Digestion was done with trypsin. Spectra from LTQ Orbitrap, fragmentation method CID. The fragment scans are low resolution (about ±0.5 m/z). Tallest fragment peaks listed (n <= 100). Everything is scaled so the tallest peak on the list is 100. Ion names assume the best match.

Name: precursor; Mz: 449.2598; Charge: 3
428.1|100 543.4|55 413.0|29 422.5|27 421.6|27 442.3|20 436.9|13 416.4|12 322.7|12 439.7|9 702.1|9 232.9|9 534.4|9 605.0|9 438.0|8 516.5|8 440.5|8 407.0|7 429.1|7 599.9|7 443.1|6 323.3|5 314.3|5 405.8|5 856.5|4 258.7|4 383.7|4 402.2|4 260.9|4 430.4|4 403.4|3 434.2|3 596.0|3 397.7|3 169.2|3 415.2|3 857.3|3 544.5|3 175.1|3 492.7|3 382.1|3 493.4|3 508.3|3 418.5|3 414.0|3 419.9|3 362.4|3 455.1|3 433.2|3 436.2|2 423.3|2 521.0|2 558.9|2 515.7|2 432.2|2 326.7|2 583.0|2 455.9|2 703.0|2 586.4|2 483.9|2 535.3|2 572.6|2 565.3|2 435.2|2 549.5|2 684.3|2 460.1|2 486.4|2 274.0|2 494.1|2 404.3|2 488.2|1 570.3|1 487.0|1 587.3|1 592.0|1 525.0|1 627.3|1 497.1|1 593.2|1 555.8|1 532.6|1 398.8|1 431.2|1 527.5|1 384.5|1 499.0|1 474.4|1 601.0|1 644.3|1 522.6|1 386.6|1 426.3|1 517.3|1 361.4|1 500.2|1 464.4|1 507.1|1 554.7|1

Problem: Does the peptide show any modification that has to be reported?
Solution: Yes. Present: oxidation on M1.

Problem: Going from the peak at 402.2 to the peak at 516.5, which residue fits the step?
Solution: The residue matching the gap of 114.3 is asparagine (N), residue mass 114.0.

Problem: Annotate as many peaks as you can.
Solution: y1 +R = 175.1, y3 +KV = 402.2, y4 +N = 516.5, y5^2+ +K = 322.7, y7 +PD = 856.5, y9^2+ +TK = 543.4, y10^2+ +I = 599.9, y9-H2O^2+ = 534.4, a2 = 232.9, y4 isotope = 517.3, y7 isotope = 857.3

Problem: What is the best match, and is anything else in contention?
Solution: M[Oxidation]ITKPDKNKVR
Confidence in the match: 99%